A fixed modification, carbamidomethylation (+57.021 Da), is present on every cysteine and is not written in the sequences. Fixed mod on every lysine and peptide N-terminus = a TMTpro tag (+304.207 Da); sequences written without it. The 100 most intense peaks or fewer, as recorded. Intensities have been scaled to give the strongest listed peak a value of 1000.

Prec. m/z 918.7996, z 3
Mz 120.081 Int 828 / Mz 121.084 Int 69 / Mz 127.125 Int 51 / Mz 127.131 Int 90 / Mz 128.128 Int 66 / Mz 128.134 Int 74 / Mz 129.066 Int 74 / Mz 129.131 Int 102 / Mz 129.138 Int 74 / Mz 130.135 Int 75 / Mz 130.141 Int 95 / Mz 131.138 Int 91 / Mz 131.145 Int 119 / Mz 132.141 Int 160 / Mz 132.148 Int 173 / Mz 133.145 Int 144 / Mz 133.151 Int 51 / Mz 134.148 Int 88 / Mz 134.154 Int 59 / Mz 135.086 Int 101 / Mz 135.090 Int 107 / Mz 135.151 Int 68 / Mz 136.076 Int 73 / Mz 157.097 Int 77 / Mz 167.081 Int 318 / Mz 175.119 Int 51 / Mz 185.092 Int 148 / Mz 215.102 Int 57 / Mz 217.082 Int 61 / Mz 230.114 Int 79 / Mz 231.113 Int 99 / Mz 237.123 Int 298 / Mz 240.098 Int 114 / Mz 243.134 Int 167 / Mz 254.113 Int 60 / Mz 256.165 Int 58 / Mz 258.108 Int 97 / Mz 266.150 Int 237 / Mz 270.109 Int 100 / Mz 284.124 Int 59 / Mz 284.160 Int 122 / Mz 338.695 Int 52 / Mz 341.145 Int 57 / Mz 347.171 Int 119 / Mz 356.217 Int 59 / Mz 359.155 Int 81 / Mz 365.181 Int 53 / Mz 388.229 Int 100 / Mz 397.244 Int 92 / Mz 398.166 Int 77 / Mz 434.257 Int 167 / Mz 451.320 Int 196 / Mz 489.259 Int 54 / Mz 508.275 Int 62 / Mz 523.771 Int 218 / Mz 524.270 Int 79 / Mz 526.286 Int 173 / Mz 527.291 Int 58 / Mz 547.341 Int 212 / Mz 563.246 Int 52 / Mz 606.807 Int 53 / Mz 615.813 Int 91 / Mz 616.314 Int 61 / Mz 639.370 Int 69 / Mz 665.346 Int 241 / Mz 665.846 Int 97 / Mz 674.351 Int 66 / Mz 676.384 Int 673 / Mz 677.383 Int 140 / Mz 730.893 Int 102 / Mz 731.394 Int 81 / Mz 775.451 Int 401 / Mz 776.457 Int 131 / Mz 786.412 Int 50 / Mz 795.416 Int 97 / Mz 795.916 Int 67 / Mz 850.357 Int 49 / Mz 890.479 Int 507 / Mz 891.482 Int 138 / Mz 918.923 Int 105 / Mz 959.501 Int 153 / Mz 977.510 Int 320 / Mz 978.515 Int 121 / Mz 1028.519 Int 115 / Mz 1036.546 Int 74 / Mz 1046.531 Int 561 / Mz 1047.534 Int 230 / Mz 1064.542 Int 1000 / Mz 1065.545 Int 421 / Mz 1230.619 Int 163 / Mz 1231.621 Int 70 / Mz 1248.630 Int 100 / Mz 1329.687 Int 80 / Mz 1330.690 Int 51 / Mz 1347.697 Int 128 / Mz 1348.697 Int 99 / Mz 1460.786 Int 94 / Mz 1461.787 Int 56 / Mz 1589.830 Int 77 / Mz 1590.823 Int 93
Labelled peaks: 237.123 y2+ +FA; 365.181 y3+ +Q; 434.257 b1+ +E; 547.341 b2+ +I; 676.384 b3+ +E; 775.451 b4+ +V; 890.479 b5+ +D; 977.510 b6+ +S; 1064.542 b7+ +S; 1248.630 b9+ +PS; 1347.697 b10+ +V; 1460.786 b11+ +L; 1589.830 b12+ +E; 347.171 y3-H2O+; 959.501 b6-H2O+; 1046.531 b7-H2O+; 1230.619 b9-H2O+; 1329.687 b10-H2O+; 1036.546 a7+; 129.066 internal AG; 157.097 internal SP-CO; 167.081 internal SP-H2O; 185.092 internal SP; 215.102 internal VD; 217.082 internal DT; 230.114 internal TAG; 240.098 internal EQ-H2O; 243.134 internal IE; 258.108 internal EQ; 266.150 internal PSV-H2O; 284.160 internal PSV; 341.145 internal TEQ-H2O; 356.217 internal LEI; 359.155 internal TEQ; 397.244 internal PSVL; 526.286 internal PSVLE; 639.370 internal PSVLEI; 120.081 immonium F; 127.125 reporter ion; 127.131 reporter ion; 128.128 reporter ion; 128.134 reporter ion; 129.131 reporter ion; 129.138 reporter ion; 130.135 reporter ion; 130.141 reporter ion; 131.138 reporter ion; 131.145 reporter ion; 132.141 reporter ion; 132.148 reporter ion; 133.145 reporter ion; 133.151 reporter ion; 134.148 reporter ion; 134.154 reporter ion; 135.151 reporter ion; 121.084 immonium F M+1; 527.291 internal PSVLE M+1; 677.383 b3+ M+1; 776.457 b4+ M+1; 891.482 b5+ M+1; 978.515 b6+ M+1; 1047.534 b7-H2O+ M+1; 1065.545 b7+ M+1; 1231.621 b9-H2O+ M+1; 1330.690 b10-H2O+ M+1; 1348.697 b10+ M+1; 1461.787 b11+ M+1; 1590.823 b12+ M+1
Possible peptides:
* EIEVDSSPSVLEILDTAGTEQFA (almost certain)
PTMs: only the fixed ones | Formula: C114[13C]7H193N25[15N]2O45 | Matched intensity: 80% | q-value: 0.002 | Precursor neutral mass: 2753.377 Da | Peptide ends: one end was not made by the enzyme

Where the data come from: The sample material stems from Mus musculus. Sample conditions: extract: streptavidin-enriched biotinylated proteins; fraction: fraction 3. The protease here was trypsin. Peptides were fragmented with HCD.